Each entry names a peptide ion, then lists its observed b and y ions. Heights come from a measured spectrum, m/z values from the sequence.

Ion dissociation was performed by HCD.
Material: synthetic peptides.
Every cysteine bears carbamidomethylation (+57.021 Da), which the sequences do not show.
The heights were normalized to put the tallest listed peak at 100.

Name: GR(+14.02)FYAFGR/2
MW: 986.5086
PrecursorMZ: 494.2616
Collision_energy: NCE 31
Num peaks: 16
175.119 37 y_1
228.146 11 b_2
232.140 7 y_2
305.161 2 b_5(2+)
375.214 3 b_3
378.695 1 b_6(2+)
379.209 11 y_3
380.692 2 y_6(2+)
450.246 38 y_4
465.751 4 y_7(2+)
538.277 9 b_4
609.314 41 b_5
613.309 48 y_5
756.383 32 b_6
760.378 100 y_6
813.404 29 b_7

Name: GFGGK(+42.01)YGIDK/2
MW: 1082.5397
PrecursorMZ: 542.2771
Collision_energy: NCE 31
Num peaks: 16
147.113 9 y_1
205.097 30 b_2
262.140 20 y_2
319.140 1 b_4
375.224 5 y_3
383.211 7 y_6(2+)
411.721 4 y_7(2+)
432.245 30 y_4
440.232 11 y_8(2+)
489.246 3 b_5
513.766 9 y_9(2+)
595.309 42 y_5
652.309 1 b_6
765.414 9 y_6
822.436 18 y_7
879.457 100 y_8

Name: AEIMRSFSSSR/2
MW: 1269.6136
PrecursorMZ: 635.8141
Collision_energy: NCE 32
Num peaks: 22
175.119 88 y_1
201.087 49 b_2
262.151 6 y_2
314.171 22 b_3
349.183 6 y_3
413.712 4 y_7(2+)
436.215 9 y_4
445.212 3 b_4
461.726 2 b_8(2+)
479.232 4 y_8(2+)
505.242 2 b_9(2+)
535.774 100 y_9(2+)
583.283 11 y_5
600.296 4 y_10(2+)
601.313 11 b_5
670.315 40 y_6
688.345 4 b_6
826.417 1 y_7
835.413 6 b_7
922.445 11 b_8
1009.477 8 b_9
1096.509 11 b_10

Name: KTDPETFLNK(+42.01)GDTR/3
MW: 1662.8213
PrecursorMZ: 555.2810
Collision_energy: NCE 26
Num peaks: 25
175.119 3 y_1
230.150 2 b_2
276.167 46 y_2
309.664 15 y_5(2+)
336.664 6 b_6(2+)
345.177 12 b_3
366.685 20 y_6(2+)
391.194 7 y_3
410.198 3 b_7(2+)
423.227 17 y_7(2+)
448.215 74 y_4
466.740 4 b_8(2+)
496.762 4 y_8(2+)
571.272 16 b_5
608.814 35 b_10(2+)
618.321 39 y_5
660.333 4 y_11(2+)
672.320 48 b_6
732.363 100 y_6
819.388 96 b_7
845.448 27 y_7
932.472 24 b_8
992.516 4 y_8
1046.515 9 b_9
1093.564 2 y_9

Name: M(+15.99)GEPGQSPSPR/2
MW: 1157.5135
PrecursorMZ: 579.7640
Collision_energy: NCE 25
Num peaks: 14
205.064 31 b_2
272.172 2 y_2
334.107 61 b_3
413.214 12 y_8(2+)
456.257 7 y_4
477.736 2 y_9(2+)
543.289 11 y_5
616.240 4 b_6
671.347 1 y_6
703.272 3 b_7
728.369 2 y_7
825.421 100 y_8
954.464 2 y_9
1011.485 2 y_10

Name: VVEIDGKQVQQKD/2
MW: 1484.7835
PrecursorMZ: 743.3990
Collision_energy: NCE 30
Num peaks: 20
199.144 100 b_2
262.140 57 y_2
328.187 100 b_3
390.198 26 y_3
441.271 9 b_4
518.257 17 y_4
523.267 9 y_9(2+)
579.809 39 y_10(2+)
617.325 17 y_5
644.331 96 y_11(2+)
693.865 43 y_12(2+)
745.384 13 y_6
869.473 13 b_8
930.500 52 y_8
968.541 13 b_9
1045.527 61 y_9
1096.600 17 b_10
1158.611 35 y_10
1224.658 17 b_11
1287.654 48 y_11

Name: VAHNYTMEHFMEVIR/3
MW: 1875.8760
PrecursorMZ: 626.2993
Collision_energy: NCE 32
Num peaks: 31
171.113 11 b_2
175.119 24 y_1
288.203 7 y_2
308.172 31 b_3
387.271 15 y_3
422.215 9 b_4
466.245 45 y_7(2+)
516.314 31 y_4
542.237 30 b_9(2+)
585.278 7 b_5
596.286 11 y_9(2+)
615.772 7 b_10(2+)
646.810 27 y_10(2+)
647.354 93 y_5
681.292 3 b_11(2+)
686.326 8 b_6
728.342 36 y_11(2+)
745.813 12 b_12(2+)
785.363 69 y_12(2+)
794.423 100 y_6
817.366 7 b_7
853.893 23 y_13(2+)
889.411 7 y_14(2+)
931.482 34 y_7
946.409 27 b_8
1060.524 16 y_8
1083.468 3 b_9
1191.565 11 y_9
1292.613 11 y_10
1455.676 4 y_11
1569.719 3 y_12

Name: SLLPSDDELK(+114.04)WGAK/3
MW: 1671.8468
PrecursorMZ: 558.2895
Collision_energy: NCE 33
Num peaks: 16
147.113 14 y_1
201.123 79 b_2
218.150 6 y_2
275.171 23 y_3
314.207 7 b_3
461.251 35 y_4
631.804 7 y_10(2+)
680.331 100 y_11(2+)
703.389 40 y_5
736.873 19 y_12(2+)
816.473 23 y_6
945.515 8 y_7
1060.542 9 y_8
1175.569 18 y_9
1262.601 31 y_10
1359.654 3 y_11

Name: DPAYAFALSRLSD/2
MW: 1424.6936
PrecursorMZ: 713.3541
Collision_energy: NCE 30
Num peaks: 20
134.045 1 y_1
213.087 38 b_2
221.077 4 y_2
284.124 100 b_3
447.187 28 b_4
490.262 6 y_4
518.225 31 b_5
546.777 4 b_10(2+)
577.294 24 y_5
655.841 2 y_12(2+)
665.293 11 b_6
690.378 25 y_6
736.330 7 b_7
761.415 46 y_7
849.414 4 b_8
908.484 73 y_8
979.521 88 y_9
1092.547 3 b_10
1142.584 36 y_10
1213.621 14 y_11

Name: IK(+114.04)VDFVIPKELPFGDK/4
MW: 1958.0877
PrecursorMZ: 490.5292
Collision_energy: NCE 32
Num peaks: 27
147.113 13 y_1
262.140 8 y_2
282.145 26 y_5(2+)
285.666 1 b_4(2+)
319.161 31 y_3
344.190 2 y_9(3+)
356.229 6 b_2
455.298 6 b_3
466.230 36 y_4
467.256 18 y_8(2+)
515.782 100 y_9(2+)
563.282 58 y_5
570.325 13 b_4
572.324 19 y_10(2+)
621.858 2 y_11(2+)
642.372 13 b_10(2+)
676.366 13 y_6
695.392 2 y_12(2+)
698.914 5 b_11(2+)
717.393 40 b_5
752.906 2 y_13(2+)
802.440 1 y_14(2+)
805.409 29 y_7
816.461 37 b_6
929.545 17 b_7
933.504 15 y_8
1030.557 14 y_9

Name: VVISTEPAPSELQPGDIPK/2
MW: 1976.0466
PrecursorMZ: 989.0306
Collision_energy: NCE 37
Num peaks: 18
147.113 7 y_1
199.144 92 b_2
244.166 67 y_2
312.228 20 b_3
357.250 12 y_3
399.260 3 b_4
472.277 2 y_4
529.298 3 y_5
590.814 7 y_11(2+)
626.351 100 y_6
629.350 1 b_6
754.409 5 y_7
867.493 6 y_8
996.536 3 y_9
1083.568 3 y_10
1180.621 18 y_11
1251.658 2 y_12
1348.711 18 y_13

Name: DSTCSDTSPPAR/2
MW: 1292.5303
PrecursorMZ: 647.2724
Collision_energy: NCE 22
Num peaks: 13
343.209 11 y_3
440.262 100 y_4
464.145 10 b_4
495.719 25 y_9(2+)
527.294 27 y_5
546.243 36 y_10(2+)
628.341 16 y_6
666.204 9 b_6
743.368 26 y_7
767.251 13 b_7
830.400 47 y_8
854.283 23 b_8
990.431 28 y_9

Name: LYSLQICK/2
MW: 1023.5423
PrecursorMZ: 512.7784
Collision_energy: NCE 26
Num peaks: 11
147.113 7 y_1
277.155 18 b_2
307.143 9 y_2
364.187 5 b_3
420.228 7 y_3
456.236 2 y_7(2+)
548.286 9 y_4
605.329 2 b_5
661.370 9 y_5
748.402 100 y_6
911.466 25 y_7

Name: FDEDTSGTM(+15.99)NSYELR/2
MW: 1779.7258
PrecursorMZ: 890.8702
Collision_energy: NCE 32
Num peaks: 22
175.119 40 y_1
263.103 100 b_2
288.203 60 y_2
392.145 25 b_3
417.246 30 y_3
507.172 27 b_4
515.237 2 y_8(2+)
580.309 30 y_4
608.220 10 b_5
637.788 3 y_11(2+)
667.341 39 y_5
695.252 3 b_6
781.384 56 y_6
853.321 3 b_8
928.419 31 y_7
1029.467 26 y_8
1086.488 80 y_9
1173.521 79 y_10
1274.568 32 y_11
1389.595 20 y_12
1518.638 4 y_13
1633.665 2 y_14